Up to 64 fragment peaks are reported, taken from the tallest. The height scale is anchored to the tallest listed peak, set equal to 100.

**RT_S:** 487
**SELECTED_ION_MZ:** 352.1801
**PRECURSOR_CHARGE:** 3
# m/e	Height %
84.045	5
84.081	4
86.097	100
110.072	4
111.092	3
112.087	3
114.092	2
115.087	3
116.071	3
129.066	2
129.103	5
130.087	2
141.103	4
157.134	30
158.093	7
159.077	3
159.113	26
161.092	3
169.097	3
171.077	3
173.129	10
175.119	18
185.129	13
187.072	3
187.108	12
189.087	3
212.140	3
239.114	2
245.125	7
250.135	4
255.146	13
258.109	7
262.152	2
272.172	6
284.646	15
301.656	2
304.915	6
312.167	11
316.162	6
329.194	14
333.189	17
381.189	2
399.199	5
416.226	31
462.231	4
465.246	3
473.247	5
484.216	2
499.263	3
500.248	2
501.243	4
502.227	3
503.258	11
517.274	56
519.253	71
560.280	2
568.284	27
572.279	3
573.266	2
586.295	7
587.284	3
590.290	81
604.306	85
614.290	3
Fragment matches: y1 at 175.12 | y3 at 329.19 | y4 at 416.23 | y5 at 473.25 | y1-NH3 at 158.09 | y3-NH3 at 312.17 | y4-NH3 at 399.20 | imm. R-NH3 at 112.09
Putative peptide: AC(+57.02)RPPGSPGR, probability 35%; or something unlisted, probability 65%

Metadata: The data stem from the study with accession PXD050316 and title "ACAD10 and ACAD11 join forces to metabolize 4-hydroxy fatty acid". Sample: Homo sapiens. Conditions of this sample: material: cell lysate affinity pull-down; extract: anti-HA pull-down. Digested with trypsin. The measurements used Orbitrap Fusion Lumos as the mass spectrometer and HCD for fragmentation.